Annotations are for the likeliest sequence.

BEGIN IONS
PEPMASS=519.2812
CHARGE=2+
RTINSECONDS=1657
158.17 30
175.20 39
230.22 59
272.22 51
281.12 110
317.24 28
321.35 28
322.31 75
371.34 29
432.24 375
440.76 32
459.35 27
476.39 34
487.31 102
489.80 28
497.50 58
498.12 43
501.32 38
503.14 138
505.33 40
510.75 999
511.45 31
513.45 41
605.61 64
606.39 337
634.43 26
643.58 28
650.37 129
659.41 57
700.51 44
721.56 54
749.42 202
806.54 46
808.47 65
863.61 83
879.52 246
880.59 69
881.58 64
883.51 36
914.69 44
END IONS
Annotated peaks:
- prec-H2O++, 510.75
- b2, 432.24
- y6, 606.39
- b5, 749.42
- b4, 650.37
- b7, 863.61
- y5++, 230.22
- y3-NH3, 272.22
- b6, 806.54
- y1, 175.20
- y1-NH3, 158.17
- y4-NH3, 371.34
- b1, 317.24
- y5, 459.35
Candidates, best first:
1. [TMT6plex]-SDFAVGGR 0.99
PTMs: a TMT 6/10/11-plex tag on the N-terminus | Molecular formula: C42[13C]4H73N12[15N]O14 | Calculated mass: 1036.5504 Da | Protein: Laminin subunit gamma-1 (Lamc1, P02468) | Taxon: Mus musculus | Precursor neutral mass: 1036.548 Da | Specificity: one end was not made by the enzyme | Order taken from the database: none

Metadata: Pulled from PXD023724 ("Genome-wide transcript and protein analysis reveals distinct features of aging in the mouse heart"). The origin of the sample is Mus musculus. Sample details: strain: Diversity Outbred; material: heart; mixed in run: 10 mice of ages 6, 12 and 18 months, both sexes. Digestion: trypsin. Which instrument and fragmentation? Orbitrap Fusion and CID. Low-resolution MS/MS; allow 0.5 m/z on fragment masses.